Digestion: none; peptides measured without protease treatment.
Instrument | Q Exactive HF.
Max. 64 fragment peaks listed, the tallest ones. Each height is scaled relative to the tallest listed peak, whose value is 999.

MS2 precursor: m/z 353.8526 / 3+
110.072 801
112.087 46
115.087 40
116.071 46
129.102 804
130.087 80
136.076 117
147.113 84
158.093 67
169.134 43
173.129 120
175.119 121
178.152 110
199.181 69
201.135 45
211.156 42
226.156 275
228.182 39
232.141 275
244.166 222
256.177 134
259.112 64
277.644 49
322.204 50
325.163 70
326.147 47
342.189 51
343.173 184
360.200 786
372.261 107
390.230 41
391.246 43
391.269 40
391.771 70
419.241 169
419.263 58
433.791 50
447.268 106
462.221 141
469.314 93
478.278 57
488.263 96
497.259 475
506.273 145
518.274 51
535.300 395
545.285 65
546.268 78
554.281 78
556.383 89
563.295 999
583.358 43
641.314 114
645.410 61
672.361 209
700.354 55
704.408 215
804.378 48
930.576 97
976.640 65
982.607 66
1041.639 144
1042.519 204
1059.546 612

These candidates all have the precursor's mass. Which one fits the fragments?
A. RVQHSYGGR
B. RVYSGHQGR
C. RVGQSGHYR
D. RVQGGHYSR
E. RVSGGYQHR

Answer: B (RVYSGHQGR). b and y ions that find a matching peak: 4 for A, 13 for B, 3 for C, 3 for D and 3 for E.

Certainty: 0.99
Fragment annotation:
mz,ion
175.12,y1
232.14,y2
360.20,y3
497.26,y4
554.28,y5
277.64,y5 2+
641.31,y6
804.38,y7
256.18,b2
419.24,b3
506.27,b4
563.30,b5
700.35,b6
158.09,y1-NH3
342.19,y3-H2O
343.17,y3-NH3
488.26,b4-H2O
545.29,b5-H2O
546.27,b5-NH3
228.18,a2
391.25,a3
478.28,a4
535.30,a5
672.36,a6
1059.55,precursor
110.07,imm(H)
112.09,imm(R-NH3)
136.08,imm(Y)